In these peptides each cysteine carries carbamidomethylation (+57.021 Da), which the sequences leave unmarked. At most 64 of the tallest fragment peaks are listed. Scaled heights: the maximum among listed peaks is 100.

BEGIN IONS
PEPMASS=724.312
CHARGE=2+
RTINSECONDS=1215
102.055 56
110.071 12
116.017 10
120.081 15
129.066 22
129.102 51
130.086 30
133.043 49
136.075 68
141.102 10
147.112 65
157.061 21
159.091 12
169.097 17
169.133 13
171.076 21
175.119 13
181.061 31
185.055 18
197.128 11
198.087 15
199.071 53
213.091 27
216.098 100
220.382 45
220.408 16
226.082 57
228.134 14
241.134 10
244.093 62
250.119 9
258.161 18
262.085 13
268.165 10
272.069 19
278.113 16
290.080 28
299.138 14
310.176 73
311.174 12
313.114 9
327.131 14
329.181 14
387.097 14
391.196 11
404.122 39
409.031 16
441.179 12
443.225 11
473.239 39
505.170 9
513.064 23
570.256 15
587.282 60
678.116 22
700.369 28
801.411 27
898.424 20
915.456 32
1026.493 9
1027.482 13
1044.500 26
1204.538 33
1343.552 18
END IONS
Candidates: {"NECENTLNYYK": "99%"}
PTMs: only the fixed ones | Molecular formula: C61H90N16O23S | Calculated monoisotopic mass: 1446.6085 Da | Protein match: Karyopherin beta (PF3D7_0524000, Q8I3M5) | Protein positions: 20-30 | Species: Plasmodium falciparum | Residues the ladder does not order: N1-E2
Peak assignments:
147.112 y1
310.176 y2
473.239 y3
587.282 y4
700.369 y5
801.411 y6
915.456 y7
1044.500 y8
1204.538 y9
244.093 b2
404.122 b3
129.102 y1-H2O
130.086 y1-NH3
570.256 y4-NH3
898.424 y7-NH3
1026.493 y8-H2O
226.082 b2-H2O
387.097 b3-NH3
216.098 a2
228.134 internal LN
250.119 internal NY-CO
262.085 internal EC-CO
272.069 internal EC-H2O
278.113 internal NY
290.080 internal EC
299.138 internal YY-CO
327.131 internal YY
329.181 internal NTL
391.196 internal LNY
441.179 internal NYY
443.225 internal NTLN
505.170 internal CENT
102.055 E immonium
133.043 C(cam) immonium
136.075 Y immonium

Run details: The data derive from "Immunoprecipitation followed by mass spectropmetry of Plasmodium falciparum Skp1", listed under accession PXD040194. Organism(s): Plasmodium falciparum 3D7. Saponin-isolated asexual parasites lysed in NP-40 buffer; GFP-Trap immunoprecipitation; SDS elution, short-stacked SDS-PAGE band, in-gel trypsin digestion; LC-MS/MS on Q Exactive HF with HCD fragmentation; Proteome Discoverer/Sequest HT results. enzyme=trypsin. Acquisition: HCD on Q Exactive HF.